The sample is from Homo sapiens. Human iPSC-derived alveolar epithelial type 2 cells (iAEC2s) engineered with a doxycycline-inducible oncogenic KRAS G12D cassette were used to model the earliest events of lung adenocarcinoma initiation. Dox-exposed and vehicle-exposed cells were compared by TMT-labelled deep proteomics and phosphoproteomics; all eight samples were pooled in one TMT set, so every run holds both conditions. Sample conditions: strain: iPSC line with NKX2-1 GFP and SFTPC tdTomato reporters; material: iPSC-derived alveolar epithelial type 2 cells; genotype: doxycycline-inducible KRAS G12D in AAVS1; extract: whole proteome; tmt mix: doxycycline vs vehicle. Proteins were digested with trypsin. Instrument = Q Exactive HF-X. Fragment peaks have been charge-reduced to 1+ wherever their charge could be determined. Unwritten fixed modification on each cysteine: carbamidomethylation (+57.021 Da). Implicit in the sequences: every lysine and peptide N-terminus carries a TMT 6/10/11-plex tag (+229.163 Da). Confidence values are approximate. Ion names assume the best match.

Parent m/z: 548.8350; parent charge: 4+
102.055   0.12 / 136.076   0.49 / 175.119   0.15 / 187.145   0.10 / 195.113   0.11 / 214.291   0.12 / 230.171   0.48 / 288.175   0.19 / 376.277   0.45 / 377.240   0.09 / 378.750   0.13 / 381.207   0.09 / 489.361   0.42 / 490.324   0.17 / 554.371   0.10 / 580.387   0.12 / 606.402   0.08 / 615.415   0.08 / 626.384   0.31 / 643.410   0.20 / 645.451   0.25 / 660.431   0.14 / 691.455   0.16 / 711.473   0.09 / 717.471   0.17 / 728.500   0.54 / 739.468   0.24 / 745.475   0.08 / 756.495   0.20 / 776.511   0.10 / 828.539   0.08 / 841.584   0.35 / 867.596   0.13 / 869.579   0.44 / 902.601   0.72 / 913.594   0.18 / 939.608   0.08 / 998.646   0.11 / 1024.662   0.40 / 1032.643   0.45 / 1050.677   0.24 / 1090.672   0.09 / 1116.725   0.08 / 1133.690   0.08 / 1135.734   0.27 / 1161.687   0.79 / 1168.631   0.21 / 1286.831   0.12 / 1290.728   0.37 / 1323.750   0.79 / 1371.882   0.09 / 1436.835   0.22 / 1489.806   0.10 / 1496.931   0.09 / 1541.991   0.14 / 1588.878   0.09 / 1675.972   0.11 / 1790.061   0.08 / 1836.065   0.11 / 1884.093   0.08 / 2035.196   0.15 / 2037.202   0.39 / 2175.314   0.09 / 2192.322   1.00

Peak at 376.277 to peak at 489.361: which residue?
Gap: 113.084 | Match: leucine or isoleucine (L/I) | Residue mass: 113.084

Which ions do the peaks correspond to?
376.277 is y1 | 489.361 is y2 | 645.451 is y4 | 902.601 is y6 | 1323.750 is y9 | 1436.835 is y10 | 643.410 is b4 | 756.495 is b5 | 378.750 is b5²⁺ | 869.579 is b6 | 1032.643 is b7 | 1161.687 is b8 | 1290.728 is b9 | 1675.972 is y13-H2O | 626.384 is b4-NH3 | 739.468 is b5-NH3 | 615.415 is a4 | 728.500 is a5 | 841.584 is a6 | 1133.690 is a8 | 2192.322 is prec | 102.055 is imm. E | 136.076 is imm. Y | 230.171 is cleaved tag

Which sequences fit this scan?
RISGLIYEETRGVLK [firm]

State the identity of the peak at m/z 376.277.
The peak at m/z 376.277 is y1: the last residue (K), charge 1+.

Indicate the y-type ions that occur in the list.
y1, y2, y4, y6, y9 and y10.